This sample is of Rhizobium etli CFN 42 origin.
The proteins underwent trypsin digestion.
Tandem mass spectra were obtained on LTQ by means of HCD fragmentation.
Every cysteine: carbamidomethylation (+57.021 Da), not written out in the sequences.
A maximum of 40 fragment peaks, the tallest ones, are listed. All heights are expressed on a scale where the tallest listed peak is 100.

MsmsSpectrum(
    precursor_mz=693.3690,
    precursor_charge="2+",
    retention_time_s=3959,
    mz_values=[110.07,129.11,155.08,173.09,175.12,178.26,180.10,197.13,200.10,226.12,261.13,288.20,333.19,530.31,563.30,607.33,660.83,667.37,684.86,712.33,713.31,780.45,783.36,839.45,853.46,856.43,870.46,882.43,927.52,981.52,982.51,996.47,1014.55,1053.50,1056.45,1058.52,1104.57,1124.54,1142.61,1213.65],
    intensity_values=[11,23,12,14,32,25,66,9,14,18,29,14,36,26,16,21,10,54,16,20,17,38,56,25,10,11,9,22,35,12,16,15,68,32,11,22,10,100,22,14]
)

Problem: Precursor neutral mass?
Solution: That works out to 1384.723 Da: (m/z − 1.00728) × 2.

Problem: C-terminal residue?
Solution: R = arginine.

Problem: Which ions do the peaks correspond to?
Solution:
175.12,y1
288.20,y2
530.31,y4
667.37,y5
780.45,y6
927.52,y7
1014.55,y8
1142.61,y9
1213.65,y10
607.33,y10²⁺
173.09,b2
856.43,b8
563.30,y9-NH3²⁺
155.08,b2-H2O
226.12,b3-H2O
684.86,p-NH3²⁺
200.10,internal AQ
110.07,imm H

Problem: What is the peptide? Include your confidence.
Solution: ATAQSFLHNQIR [0.99]
Further peaks fit a co-eluting peptide: IM(ox)AGNVATYDGTR [z=2] - b2 261.13, y3 333.19, y6 712.33, y7 783.36, y8 882.43, y10 1053.50, y11 1124.54